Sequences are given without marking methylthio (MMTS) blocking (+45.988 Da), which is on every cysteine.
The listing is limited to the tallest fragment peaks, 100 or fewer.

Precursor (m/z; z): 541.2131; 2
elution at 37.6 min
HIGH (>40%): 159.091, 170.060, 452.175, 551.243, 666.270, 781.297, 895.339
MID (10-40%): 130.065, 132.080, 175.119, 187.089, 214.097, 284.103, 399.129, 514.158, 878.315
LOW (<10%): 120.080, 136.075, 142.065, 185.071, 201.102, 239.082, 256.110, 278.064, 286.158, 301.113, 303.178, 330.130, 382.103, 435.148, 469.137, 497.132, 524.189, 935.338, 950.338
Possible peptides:
  WNDDVCQR, probability 0.99
Calculated mass: 1080.4117 Da; Mass error: -0.0 ppm; Bonds covered: 7 of 7; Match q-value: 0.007; Order not shown by the fragments: none
Marked peaks: 175.119 = y1+ +R | 303.178 = y2+ +Q | 452.175 = y3+ +C | 551.243 = y4+ +V | 666.270 = y5+ +D | 781.297 = y6+ +D | 895.339 = y7+ +N | 435.148 = y3-NH3+ | 878.315 = y7-NH3+ | 284.103 = b2-NH3+ | 399.129 = b3-NH3+ | 514.158 = b4-NH3+ | 278.064 = internal CQ | 330.130 = internal DDV | 159.091 = immonium W

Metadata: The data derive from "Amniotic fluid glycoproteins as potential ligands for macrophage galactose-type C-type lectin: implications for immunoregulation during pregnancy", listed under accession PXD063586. The material is from Homo sapiens. Experimental condition: material: amniotic fluid. Peptides were produced with trypsin as the protease. Instrument of acquisition: Orbitrap Exploris 480.